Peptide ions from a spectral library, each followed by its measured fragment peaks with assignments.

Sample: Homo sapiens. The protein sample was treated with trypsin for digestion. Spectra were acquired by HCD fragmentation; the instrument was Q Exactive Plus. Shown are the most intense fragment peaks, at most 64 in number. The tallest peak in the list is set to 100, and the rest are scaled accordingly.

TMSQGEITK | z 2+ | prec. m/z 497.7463
(104.053,9) imm M
(110.072,5)
(120.081,5)
(129.066,8)
(129.102,20) y1-H2O
(130.086,6) y1-NH3
(136.076,48)
(147.113,12) y1
(157.084,2)
(157.097,100)
(171.076,8)
(176.735,4)
(185.092,6)
(186.088,9)
(189.087,4)
(196.145,5)
(197.129,7)
(199.071,6)
(203.103,5)
(205.101,80) a2
(205.123,7)
(214.155,6)
(216.098,10)
(217.081,6)
(219.114,5)
(226.119,5)
(230.150,4) y2-H2O
(233.096,19) b2
(237.124,14)
(248.160,17) y2
(307.131,9)
(334.141,19)
(335.144,34)
(361.244,11) y3
(385.790,4)
(397.157,8)
(401.203,5) int. GEIT
(402.163,14) int. SQGE
(407.238,7)
(480.197,5)
(484.299,4)
(489.244,6)
(520.316,9)
(537.842,4)
(538.933,4)
(547.308,19) y5
(578.300,10)
(598.282,5)
(658.344,8) y6-NH3
(675.371,5) y6
(676.383,4)
(722.382,5)
(753.351,7)
(762.402,61) y7
(764.414,8)
(809.418,7)
Conf.: very high, 99%

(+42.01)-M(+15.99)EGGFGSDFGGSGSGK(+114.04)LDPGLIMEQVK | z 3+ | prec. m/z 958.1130
(198.088,5)
(204.087,4)
(205.097,4) int. GF
(215.139,5)
(227.103,3)
(244.093,12) int. EGG
(246.181,6) y2
(255.097,10) b2-CH4SO
(268.166,6) int. PGL
(319.097,12) b2
(345.156,8)
(357.218,5) y3-NH3
(363.166,12)
(369.142,4) b4-CH4SO
(373.151,4)
(374.241,7) y3
(376.118,24) b3
(381.251,4) int. PGLI
(389.149,6) int. MEQ
(415.126,6) b4-H2O
(429.167,7)
(430.173,7)
(433.140,39) b4
(503.282,10) y4
(507.787,10) y9^2
(528.270,4)
(552.215,5)
(586.275,4)
(615.312,4)
(634.325,24) y5
(641.332,5) int. PGLIME
(644.338,4)
(645.299,5)
(672.333,5)
(747.409,18) y6
(759.370,5)
(769.400,6)
(816.379,6)
(860.485,4) y7
(868.466,8)
(873.411,9)
(887.459,4)
(917.513,8) y8
(940.474,14)
(941.449,4)
(943.982,4) y18^2
(944.489,5) y18^2 M+1
(1014.568,100) y9
(1017.554,8)
(1018.021,5)
(1020.481,6)
(1051.453,4)
(1129.595,27) y10
(1147.053,4) y22^2
(1147.556,9) y22^2 M+1
(1222.545,4)
(1223.574,4)
(1242.673,15) y11
(1249.605,4)
(1279.555,9)
(1427.657,4)
(1541.771,5)
(1542.804,5)
(1686.909,4)
Conf.: very high, 99%

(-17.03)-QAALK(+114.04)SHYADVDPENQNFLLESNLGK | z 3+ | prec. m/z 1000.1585
(213.087,10) int. DP
(227.103,19) int. PE
(243.109,11) int. NQ
(245.076,7)
(262.119,7) int. NF
(313.152,7)
(317.219,16) y3
(339.206,9)
(341.148,21) int. PEN
(358.172,7)
(363.165,7)
(367.198,8) b4
(431.261,13) y4
(444.209,8) int. LESN
(469.205,16) int. PENQ
(470.224,8)
(518.294,43) y5
(566.221,8)
(574.224,8)
(647.339,56) y6
(698.838,13) b12^2
(699.326,10)
(701.304,12)
(730.315,10) int. PENQNF
(760.420,54) y7
(784.383,9)
(788.321,21)
(793.407,11) y14-NH3^2
(793.902,14) y14-NH3^2 M+1
(801.907,27) y14^2
(833.424,13) b7
(873.505,55) y8
(901.336,7)
(933.437,12)
(955.427,7)
(968.482,9)
(981.933,7)
(983.427,7)
(989.940,7) b17^2
(996.491,14) b8
(1020.576,38) y9
(1030.479,12)
(1055.477,9)
(1063.989,7)
(1067.524,16) b9
(1113.526,15)
(1114.513,8)
(1134.615,39) y10
(1182.548,22) b10
(1196.557,7)
(1240.646,10)
(1245.647,11) y11-NH3
(1262.674,12) y11
(1263.638,7)
(1281.631,28) b11
(1282.616,27)
(1359.714,8) y12-NH3
(1376.714,18) y12
(1378.650,18) b12-H2O
(1396.653,100) b12
(1412.698,8)
(1602.799,10) y14
(1603.833,7)
(1623.724,8)
Conf.: very high, 99%

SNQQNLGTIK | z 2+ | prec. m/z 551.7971
(115.050,5)
(129.102,6) y1-H2O
(130.086,8) y1-NH3
(137.116,10)
(147.113,18) y1
(155.127,17)
(157.061,10)
(167.046,4)
(174.088,4) a2
(183.149,50)
(185.056,10) b2-NH3
(187.108,10)
(187.144,14)
(202.082,18) b2
(203.104,4)
(211.118,3)
(211.144,100)
(219.109,5)
(224.149,7)
(230.114,4)
(240.098,5)
(242.159,52)
(252.180,9)
(257.124,4)
(260.197,8) y2
(298.177,3)
(310.213,52)
(313.114,9) b3-NH3
(323.219,7)
(330.139,4) b3
(339.211,9)
(341.228,92)
(354.143,6)
(361.245,4) y3
(369.249,4)
(375.693,4)
(379.232,4)
(397.245,22)
(400.255,5) y4-H2O
(415.255,8)
(418.266,19) y4
(435.209,4)
(442.254,9) y8-H2O^2
(454.313,12)
(490.760,4)
(531.353,8) y5
(533.356,13)
(645.394,19) y6
(653.330,4)
(738.406,3)
(750.383,4)
(755.436,4) y7-H2O
(756.431,10) y7-NH3
(760.365,3)
(773.454,15) y7
(883.489,3)
(884.489,12) y8-NH3
(885.480,3)
(887.420,5)
(888.435,3)
(895.418,3)
(901.507,13) y8
(1009.505,4)
(1026.527,5)
Conf.: very high, 99%

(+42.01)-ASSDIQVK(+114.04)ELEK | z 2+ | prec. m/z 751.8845
(151.138,64)
(173.129,11)
(174.059,81)
(187.144,68)
(198.087,13)
(201.088,30) b2
(201.123,17)
(202.082,15)
(203.120,40)
(215.140,42)
(216.098,17)
(237.123,18)
(251.122,62)
(258.144,13) y2-H2O
(262.170,38)
(270.109,12) b3-H2O
(272.088,41)
(272.160,17)
(279.118,24)
(280.181,49)
(290.062,13)
(290.099,44)
(298.176,17)
(302.117,67)
(316.189,12)
(385.136,33) b4-H2O
(393.265,27)
(403.142,33) b4
(474.259,23)
(488.234,12) a5
(507.308,42)
(516.234,15) b5
(518.283,17) y4
(529.736,16)
(559.275,21)
(600.334,20)
(614.315,11) b10^2
(628.845,13)
(648.347,24)
(654.376,52)
(656.858,34)
(657.356,45)
(695.372,31) y11^2
(722.403,18)
(755.424,98)
(760.421,44) y5
(769.406,42)
(859.487,41) y6
(947.510,66)
(970.523,24) y7-NH3
(987.551,50) y7
(1001.591,46)
(1058.463,100)
(1062.530,13)
(1098.607,12)
(1100.638,17) y8
(1115.628,40)
(1185.626,20)
(1202.664,91)
(1215.669,12) y9
(1225.609,18)
(1288.544,22)
(1289.571,16)
(1313.697,19)
Conf.: high, 90%